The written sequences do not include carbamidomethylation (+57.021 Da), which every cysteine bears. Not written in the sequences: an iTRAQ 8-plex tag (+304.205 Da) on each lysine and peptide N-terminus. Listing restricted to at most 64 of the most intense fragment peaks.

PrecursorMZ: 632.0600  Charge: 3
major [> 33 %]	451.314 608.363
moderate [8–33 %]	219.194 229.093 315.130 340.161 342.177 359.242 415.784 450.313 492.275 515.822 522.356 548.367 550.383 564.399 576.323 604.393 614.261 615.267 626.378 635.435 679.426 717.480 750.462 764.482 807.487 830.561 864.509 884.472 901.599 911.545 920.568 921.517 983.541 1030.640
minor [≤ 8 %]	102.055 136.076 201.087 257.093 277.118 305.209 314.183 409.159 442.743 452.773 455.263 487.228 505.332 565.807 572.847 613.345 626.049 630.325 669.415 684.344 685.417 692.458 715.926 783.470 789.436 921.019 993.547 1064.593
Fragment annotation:
- y1, 451.314
- y2, 550.383
- y3, 679.426
- y4, 750.462
- y5, 864.509
- y6, 993.547
- y7, 1064.593
- b2, 505.332
- b3, 604.393
- b4, 717.480
- b5, 830.561
- b6, 901.599
- b7, 1030.640
- precursor-H2O 3+, 626.049
- precursor-NH3 3+, 626.378
- internal AEN, 315.130
- immonium E, 102.055
- cleaved tag, 305.209
Match: SIVLLAENAEVK (90%)
Formula: C71[13C]14H148N20[15N]2O25; Theoretical neutral mass: 1893.1396 Da; Error: +9.8 ppm; Organism: Phaeodactylum tricornutum

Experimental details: The origin of the sample is Phaeodactylum tricornutum. Sample conditions: material: cells. The protease here was trypsin. Spectrometer: LTQ Orbitrap Velos.